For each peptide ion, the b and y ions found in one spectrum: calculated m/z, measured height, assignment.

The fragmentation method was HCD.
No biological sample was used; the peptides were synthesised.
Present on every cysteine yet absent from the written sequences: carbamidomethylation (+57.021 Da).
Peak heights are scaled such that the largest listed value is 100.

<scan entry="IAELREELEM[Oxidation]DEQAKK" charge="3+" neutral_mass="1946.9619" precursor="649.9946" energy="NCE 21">
<mz_array>147.1128 185.1284 302.1767 314.1711 433.2078 497.7291 554.2712 603.3461 615.8054 618.7925 673.3188 718.3730 761.3643 817.9064 837.3880 841.4414 865.4084 882.4276 901.4355 917.9462 954.5255 994.4510 1083.5681</mz_array>
<intensity_array>22 44 9 10 31 12 30 23 10 9 30 21 11 27 26 10 19 100 20 67 12 10 11</intensity_array>
<ann>"y1+" "b2+" "y5++" "b3+" "y7++" "y8++" "y9++" "y5+" "b10++" "y10++" "b11++" "y6+" "y12++" "y13++" "b14++" "b7+" "y7+" "y14++" "b15++" "y15++" "b8+" "y8+" "b9+"</ann>
</scan>

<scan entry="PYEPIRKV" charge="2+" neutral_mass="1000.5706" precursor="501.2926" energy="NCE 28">
<mz_array>118.0863 246.1812 261.1234 306.7132 390.1660 402.2823 442.7531 452.7662 515.3664 612.4191 741.4617 904.5251</mz_array>
<intensity_array>3 2 48 2 38 2 8 7 2 100 81 48</intensity_array>
<ann>"y1+" "y2+" "b2+" "y5++" "b3+" "y3+" "b7++" "y7++" "y4+" "y5+" "y6+" "y7+"</ann>
</scan>

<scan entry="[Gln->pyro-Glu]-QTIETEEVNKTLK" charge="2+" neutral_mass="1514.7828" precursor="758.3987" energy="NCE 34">
<mz_array>147.1128 213.0870 260.1969 326.1711 361.2445 416.2504 455.2137 480.7717 489.3395 531.2955 556.2613 595.8168 603.3824 652.3588 685.3039 702.4509 831.4935 913.4149 960.5360 1061.5837 1190.6263 1256.6005</mz_array>
<intensity_array>48 31 22 50 36 5 34 6 28 36 25 19 55 8 5 43 66 10 64 100 37 7</intensity_array>
<ann>"y1+" "b2+" "y2+" "b3+" "y3+" "y7++" "b4+" "y8++" "y4+" "y9++" "b5+" "y10++" "y5+" "y11++" "b6+" "y6+" "y7+" "b8+" "y8+" "y9+" "y10+" "b11+"</ann>
</scan>

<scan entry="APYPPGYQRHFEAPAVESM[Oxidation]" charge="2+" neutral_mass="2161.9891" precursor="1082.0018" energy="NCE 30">
<mz_array>166.0532 169.0972 253.0853 332.1605 382.1279 429.2133 481.1963 649.2861 720.3232 722.3439 746.3508 757.8624 806.3888 841.9073 867.8989 891.4415 916.4252 955.9628 997.9569 999.4789 1046.4833 1314.6378 1443.6804 1514.7175 1734.7904</mz_array>
<intensity_array>6 15 9 10 4 6 3 28 8 6 3 17 8 20 4 23 100 27 10 8 3 4 14 18 4</intensity_array>
<ann>"y1+" "b2+" "y2+" "b3+" "y3+" "b4+" "y4+" "y6+" "y7+" "b12++" "b7+" "b13++" "b14++" "b15++" "y15++" "b16++" "y16++" "b17++" "y17++" "b18++" "y18++" "b11+" "b12+" "b13+" "y15+"</ann>
</scan>

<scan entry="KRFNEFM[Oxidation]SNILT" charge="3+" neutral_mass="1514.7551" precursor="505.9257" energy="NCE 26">
<mz_array>120.0655 233.1496 285.2033 411.7165 485.2342 528.7502 585.7717 642.3137 675.3573 698.8557 969.4611</mz_array>
<intensity_array>29 7 1 2 5 3 48 100 2 22 1</intensity_array>
<ann>"y1+" "y2+" "b2+" "b6++" "b7++" "b8++" "b9++" "b10++" "b5+" "b11++" "b7+"</ann>
</scan>

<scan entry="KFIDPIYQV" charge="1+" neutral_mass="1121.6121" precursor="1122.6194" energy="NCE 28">
<mz_array>246.1448 389.2547 409.2082 504.2816 601.3344 619.3450 714.4185 734.3719 877.4818 1005.5404</mz_array>
<intensity_array>7 9 20 53 9 100 52 11 55 38</intensity_array>
<ann>"y2+" "b3+" "y3+" "b4+" "b5+" "y5+" "b6+" "y6+" "b7+" "b8+"</ann>
</scan>